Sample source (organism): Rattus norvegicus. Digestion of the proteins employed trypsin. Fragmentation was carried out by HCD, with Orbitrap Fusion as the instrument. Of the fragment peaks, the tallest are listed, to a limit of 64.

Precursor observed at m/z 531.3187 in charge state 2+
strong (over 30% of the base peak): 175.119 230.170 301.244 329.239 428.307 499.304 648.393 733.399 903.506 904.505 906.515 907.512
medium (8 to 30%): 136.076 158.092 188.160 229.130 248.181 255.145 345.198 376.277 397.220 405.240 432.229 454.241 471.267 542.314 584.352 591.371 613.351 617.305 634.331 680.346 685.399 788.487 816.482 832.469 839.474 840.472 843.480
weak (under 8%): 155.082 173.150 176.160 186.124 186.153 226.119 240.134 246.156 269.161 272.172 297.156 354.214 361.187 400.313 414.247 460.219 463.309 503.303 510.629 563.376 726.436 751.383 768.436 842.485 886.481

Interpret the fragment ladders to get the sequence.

Since the precursor at m/z 531.3187 has charge 2+, its neutral mass is 1060.623 Da.

Stepping through the y ions from the C-terminus, beginning from water plus a proton (19.018):
y1 175.119: +156.101 = R
y2 246.156: +71.037 = A
y4 414.247: +168.091 = perhaps A + P (order unknown)
y5 471.267: +57.020 = G
y6 634.331: +163.064 = Y
y7 733.399: +99.068 = V
The whole peptide (MH+) lies 328.23 above the last y ion, matching V with the terminal +229.16

From a start of one proton (1.007), the b ions read from the N-terminal end:
b1 329.239: +328.232 = V with the terminal +229.16
b2 428.307: +99.068 = V
b3 591.371: +163.064 = Y
b4 648.393: +57.022 = G
b6 816.482: +168.089 = perhaps A + P (order unknown)
MH+ minus water minus the last b ion: 227.14 = perhaps A + R, or L/I + N, or Q + V (order unknown)

That gives [TMT6plex]-VVYG<gap 168.089>AR; these steps do not settle the rest.

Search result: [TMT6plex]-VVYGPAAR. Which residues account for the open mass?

PA accounts for the 168.089 gap (calc. 168.090).
The whole peptide comes to 1060.623 Da, against 1060.623 measured.

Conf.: 99%
Fragment ions: [(136.076, "imm Y"), (155.082, "internal GP"), (158.092, "y1-NH3"), (175.119, "y1"), (226.119, "internal GPA"), (229.130, "y2-NH3"), (230.170, "tag ion"), (240.134, "internal PAA"), (246.156, "y2"), (297.156, "internal GPAA"), (301.244, "a1"), (329.239, "b1"), (397.220, "y4-NH3"), (400.313, "a2"), (414.247, "y4"), (428.307, "b2"), (454.241, "y5-NH3"), (471.267, "y5"), (563.376, "a3"), (591.371, "b3"), (617.305, "y6-NH3"), (634.331, "y6"), (648.393, "b4"), (733.399, "y7"), (788.487, "a6"), (816.482, "b6")]